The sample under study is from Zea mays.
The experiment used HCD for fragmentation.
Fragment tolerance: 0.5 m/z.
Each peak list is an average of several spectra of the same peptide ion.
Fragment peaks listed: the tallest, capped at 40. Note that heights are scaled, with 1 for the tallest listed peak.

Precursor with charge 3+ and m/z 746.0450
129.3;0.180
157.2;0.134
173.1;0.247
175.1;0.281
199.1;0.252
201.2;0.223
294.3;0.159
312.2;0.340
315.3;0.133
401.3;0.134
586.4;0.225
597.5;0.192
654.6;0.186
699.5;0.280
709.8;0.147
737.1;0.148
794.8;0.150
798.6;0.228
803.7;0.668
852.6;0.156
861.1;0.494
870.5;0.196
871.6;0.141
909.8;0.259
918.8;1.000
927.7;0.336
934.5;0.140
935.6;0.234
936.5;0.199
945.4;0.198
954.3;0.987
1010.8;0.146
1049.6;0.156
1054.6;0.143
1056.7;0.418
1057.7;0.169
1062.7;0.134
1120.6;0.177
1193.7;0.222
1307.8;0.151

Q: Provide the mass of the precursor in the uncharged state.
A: The expression (m/z − 1.00728) × 3 evaluates to 2235.113 Da.

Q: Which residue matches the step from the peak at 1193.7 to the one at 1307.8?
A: It works out to 114.1, which fits asparagine (N) (residue mass 114.0).

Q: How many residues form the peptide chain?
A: 20 amino acid residues.

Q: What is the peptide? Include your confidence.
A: ESLADDLGQNHEEVINAIIR, firm, 99%

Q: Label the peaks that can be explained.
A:
y16^2 or b17^2 918.8
y17^2 954.3
y14^2 803.7
y15^2 861.1
y9 1056.7
b3-18 312.2
y8 927.7
y1 175.1
y6 699.5
b2-18 199.1
y7 798.6
y5 586.4
y3^2 or b4^2 201.2
y10 1193.7
y10^2 597.5
y11^2 654.6
y9 M+1 1057.7
y11 1307.8
y18^2 1010.8
y1-18 157.2
b4 or y3 401.3